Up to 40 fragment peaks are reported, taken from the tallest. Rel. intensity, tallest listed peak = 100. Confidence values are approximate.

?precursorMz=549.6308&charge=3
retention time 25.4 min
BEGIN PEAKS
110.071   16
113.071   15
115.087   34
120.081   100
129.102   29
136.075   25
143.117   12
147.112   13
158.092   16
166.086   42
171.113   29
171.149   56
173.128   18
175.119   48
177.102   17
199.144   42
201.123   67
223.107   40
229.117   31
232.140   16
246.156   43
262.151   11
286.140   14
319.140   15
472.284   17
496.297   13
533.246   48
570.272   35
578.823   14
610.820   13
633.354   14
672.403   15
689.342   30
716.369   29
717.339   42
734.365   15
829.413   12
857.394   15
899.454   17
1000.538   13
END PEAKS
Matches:
1. VVVEGVGNLM(+15.99)HHIAR | 90%
Molecular formula: C71H119N23O20S; Intensity explained: 28%; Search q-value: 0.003; Precursor neutral mass: 1645.871 Da; Stretches of unproven order: V3-E4, G5-M10, H12-I13
Peak identities: 171.149 [a2], 175.119 [y1], 246.156 [y2], 199.144 [b2], 158.092 [y1-NH3], 110.071 [Imm-H], 286.140 [VEG internal], 633.354 [y5], 578.823 [y11-CH4SO²⁺], 1000.538 [y9-CH4SO], 496.297 [y4], 610.820 [y11²⁺]

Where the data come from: Digestion of the proteins employed trypsin. Acquisition: HCD on Q Exactive.